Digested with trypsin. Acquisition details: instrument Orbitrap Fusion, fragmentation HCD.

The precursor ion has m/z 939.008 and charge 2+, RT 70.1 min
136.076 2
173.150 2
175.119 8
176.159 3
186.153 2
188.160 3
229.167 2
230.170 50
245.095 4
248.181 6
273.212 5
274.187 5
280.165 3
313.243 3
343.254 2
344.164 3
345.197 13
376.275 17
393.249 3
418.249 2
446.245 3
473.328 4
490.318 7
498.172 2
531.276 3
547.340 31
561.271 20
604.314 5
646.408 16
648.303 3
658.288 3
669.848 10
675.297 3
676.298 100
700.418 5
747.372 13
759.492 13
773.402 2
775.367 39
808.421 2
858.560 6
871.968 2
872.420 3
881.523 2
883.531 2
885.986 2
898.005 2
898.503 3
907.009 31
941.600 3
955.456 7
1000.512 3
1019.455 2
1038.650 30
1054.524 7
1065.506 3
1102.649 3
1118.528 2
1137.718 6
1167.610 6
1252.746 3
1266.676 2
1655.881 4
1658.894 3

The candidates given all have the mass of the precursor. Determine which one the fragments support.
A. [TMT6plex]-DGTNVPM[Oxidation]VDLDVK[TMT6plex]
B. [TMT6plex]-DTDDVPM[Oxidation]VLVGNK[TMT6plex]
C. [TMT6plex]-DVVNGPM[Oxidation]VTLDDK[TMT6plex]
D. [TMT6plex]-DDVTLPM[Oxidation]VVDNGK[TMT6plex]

Answer: B, [TMT6plex]-DTDDVPM[Oxidation]VLVGNK[TMT6plex].

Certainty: 0.99
Annotation: {"tag ion": 230.17, "PM[Oxidation] internal": 245.10, "VPM[Oxidation] internal": 344.16, "b1": 345.20, "y1": 376.28, "a2": 418.25, "b2": 446.25, "y2": 490.32, "y3": 547.34, "b3": 561.27, "y4": 646.41, "a4": 648.30, "b4-H2O": 658.29, "b4": 676.30, "a5": 747.37, "y5": 759.49, "b5": 775.37, "y6": 858.56, "b6": 872.42, "precursor-CH4SO++": 907.01, "y7-CH4SO": 941.60, "b7-CH4SO": 955.46, "b7": 1019.46, "y8-CH4SO": 1038.65, "b8-CH4SO": 1054.52, "y8": 1102.65, "b8": 1118.53, "y9-CH4SO": 1137.72, "b9-CH4SO": 1167.61, "y10-CH4SO": 1252.75, "b10-CH4SO": 1266.68}